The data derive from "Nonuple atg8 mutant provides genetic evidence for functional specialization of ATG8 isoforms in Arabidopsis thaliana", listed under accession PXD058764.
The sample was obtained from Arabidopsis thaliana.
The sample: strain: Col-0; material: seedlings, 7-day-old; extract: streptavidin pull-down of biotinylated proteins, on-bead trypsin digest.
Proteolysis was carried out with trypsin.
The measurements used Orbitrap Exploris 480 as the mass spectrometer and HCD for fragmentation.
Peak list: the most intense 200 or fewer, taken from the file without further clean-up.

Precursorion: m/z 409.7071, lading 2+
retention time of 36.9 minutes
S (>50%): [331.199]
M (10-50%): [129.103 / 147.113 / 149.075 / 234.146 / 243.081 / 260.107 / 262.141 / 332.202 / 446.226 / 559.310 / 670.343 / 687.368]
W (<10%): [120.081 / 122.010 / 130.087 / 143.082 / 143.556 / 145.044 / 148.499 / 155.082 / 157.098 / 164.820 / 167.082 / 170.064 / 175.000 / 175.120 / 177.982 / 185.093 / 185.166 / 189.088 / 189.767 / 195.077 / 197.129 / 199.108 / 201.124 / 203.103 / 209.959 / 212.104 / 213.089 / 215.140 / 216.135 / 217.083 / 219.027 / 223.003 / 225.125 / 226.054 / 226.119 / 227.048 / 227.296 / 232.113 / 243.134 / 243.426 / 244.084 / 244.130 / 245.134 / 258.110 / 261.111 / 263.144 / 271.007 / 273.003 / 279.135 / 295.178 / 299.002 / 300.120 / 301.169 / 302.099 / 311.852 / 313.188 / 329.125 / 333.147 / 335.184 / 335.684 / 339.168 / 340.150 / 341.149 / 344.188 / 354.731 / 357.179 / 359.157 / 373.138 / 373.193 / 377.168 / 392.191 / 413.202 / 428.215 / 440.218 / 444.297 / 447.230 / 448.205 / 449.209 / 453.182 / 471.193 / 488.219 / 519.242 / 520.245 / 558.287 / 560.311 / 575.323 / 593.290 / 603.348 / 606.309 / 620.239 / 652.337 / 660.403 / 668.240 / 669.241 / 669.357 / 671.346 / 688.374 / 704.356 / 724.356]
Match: MQLDPSK (0.99)
Monoisotopic mass: 817.4004 Da
Share of listed intensity explained: 63%
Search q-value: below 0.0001
Marked peaks:
129.10	y1-H2O
130.09	y1-NH3
147.11	y1
157.10	internal PS-CO
167.08	internal PS-H2O
185.09	internal PS
213.09	internal DP
216.14	y2-H2O
232.11	a2
234.15	y2
243.08	b2-NH3
244.08	b2-NH3 M+1
260.11	b2
261.11	b2 M+1
300.12	internal DPS
313.19	y3-H2O
331.20	y3
332.20	y3 M+1
335.18	y6-H2O^2+
335.68	y6-H2O^2+ M+1
344.19	y6^2+
357.18	internal QLD
373.19	b3
413.20	internal LDPS
428.22	y4-H2O
446.23	y4
447.23	y4 M+1
471.19	b4-NH3
488.22	b4
559.31	y5
560.31	y5 M+1
669.36	y6-H2O
670.34	y6-NH3
671.35	y6-NH3 M+1
687.37	y6
688.37	y6 M+1